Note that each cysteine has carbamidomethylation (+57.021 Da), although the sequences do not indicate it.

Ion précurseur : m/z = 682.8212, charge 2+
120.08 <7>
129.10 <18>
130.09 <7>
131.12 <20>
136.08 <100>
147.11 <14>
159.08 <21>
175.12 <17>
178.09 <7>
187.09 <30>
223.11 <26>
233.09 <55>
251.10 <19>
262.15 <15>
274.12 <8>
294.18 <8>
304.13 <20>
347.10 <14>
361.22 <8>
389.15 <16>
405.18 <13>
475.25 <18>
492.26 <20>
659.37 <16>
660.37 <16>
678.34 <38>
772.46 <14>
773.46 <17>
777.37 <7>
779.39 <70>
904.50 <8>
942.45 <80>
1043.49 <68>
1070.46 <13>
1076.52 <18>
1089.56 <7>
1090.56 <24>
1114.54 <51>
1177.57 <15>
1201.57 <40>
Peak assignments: {"175.12": "y1", "262.15": "y2", "361.22": "y3", "492.26": "y4", "678.34": "y5", "779.39": "y6", "942.45": "y7", "1114.54": "y9", "1201.57": "y10", "251.10": "b2", "233.09": "b2-H2O", "304.13": "b3-H2O", "405.18": "b4-H2O", "223.11": "a2", "136.08": "imm. Y"}
Proposed peptides:
- YSATYTWMVSR, secure, 99%
Modifications: none
Elemental formula: C62H89N15O18S
Calculated mass: 1363.6231 Da
Explained intensity: 58%
Bond coverage: 9 of 10
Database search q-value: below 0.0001
Species: Brucella abortus
Order not shown by the fragments: A3-T4

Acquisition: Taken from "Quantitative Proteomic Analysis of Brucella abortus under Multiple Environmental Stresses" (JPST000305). Sample: Brucella abortus. Brucella abortus was exposed for 3 h to seven single stresses (serum, nutrient starvation, acid/heat/salt/osmotic, peroxide/nitric oxide, oxygen deficiency, iron limitation, polymyxin B) and a combined multi-stress, then compared with a control grown in tryptic soy broth. Label-free proteomics quantified the proteome changes, with two biological and two technical replicates per condition. The sample: strain: 104-M; material: cells. Digestion protease: trypsin. The measurements were made on Q Exactive.